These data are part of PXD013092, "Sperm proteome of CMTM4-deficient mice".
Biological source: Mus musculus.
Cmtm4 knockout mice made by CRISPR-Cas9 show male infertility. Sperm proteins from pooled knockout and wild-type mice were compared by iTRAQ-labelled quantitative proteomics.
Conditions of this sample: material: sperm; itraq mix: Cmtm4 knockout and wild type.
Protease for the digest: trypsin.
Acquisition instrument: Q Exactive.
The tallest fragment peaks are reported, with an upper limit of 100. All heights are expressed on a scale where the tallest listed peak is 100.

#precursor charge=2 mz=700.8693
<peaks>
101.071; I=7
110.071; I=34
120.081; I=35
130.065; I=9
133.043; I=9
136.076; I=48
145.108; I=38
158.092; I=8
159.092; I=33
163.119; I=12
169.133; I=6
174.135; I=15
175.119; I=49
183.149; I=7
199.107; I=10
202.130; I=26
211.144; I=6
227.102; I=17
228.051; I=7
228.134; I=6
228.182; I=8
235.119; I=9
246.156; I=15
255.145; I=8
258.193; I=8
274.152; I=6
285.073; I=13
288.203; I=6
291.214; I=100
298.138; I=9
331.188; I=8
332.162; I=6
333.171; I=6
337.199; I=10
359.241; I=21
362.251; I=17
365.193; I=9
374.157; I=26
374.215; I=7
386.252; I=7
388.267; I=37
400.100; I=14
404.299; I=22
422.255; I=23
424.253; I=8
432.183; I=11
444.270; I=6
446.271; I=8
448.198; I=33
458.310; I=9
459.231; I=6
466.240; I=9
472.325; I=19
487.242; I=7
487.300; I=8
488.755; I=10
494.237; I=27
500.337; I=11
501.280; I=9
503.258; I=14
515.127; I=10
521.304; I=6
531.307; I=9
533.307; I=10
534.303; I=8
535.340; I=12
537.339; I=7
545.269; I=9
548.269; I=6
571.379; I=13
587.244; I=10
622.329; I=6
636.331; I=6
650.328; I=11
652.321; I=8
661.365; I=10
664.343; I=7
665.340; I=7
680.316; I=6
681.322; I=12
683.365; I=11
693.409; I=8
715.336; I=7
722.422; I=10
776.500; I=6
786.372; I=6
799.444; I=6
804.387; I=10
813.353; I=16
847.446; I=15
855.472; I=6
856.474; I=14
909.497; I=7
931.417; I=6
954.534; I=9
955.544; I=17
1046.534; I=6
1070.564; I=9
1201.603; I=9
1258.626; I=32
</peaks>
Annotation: [(136.08, "imm(Y)"), (145.11, "tag ion"), (159.09, "imm(W)"), (174.14, "a1"), (202.13, "b1"), (291.21, "y1"), (337.20, "a2"), (365.19, "b2"), (422.26, "y2"), (466.24, "a3"), (494.24, "b3"), (535.34, "y3"), (652.32, "a4"), (680.32, "b4")]
Interpretation: (itraq4)-GYEWWLMK(itraq4)
P(correct): 0.99
Modified residues: an iTRAQ 4-plex tag on the N-terminus and an iTRAQ 4-plex tag on K8 | Error: +2.7 ppm | Share of listed intensity explained: 27% | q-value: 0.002 | Protein: Galactocerebrosidase (Galc, P54818) | Taxon: Mus musculus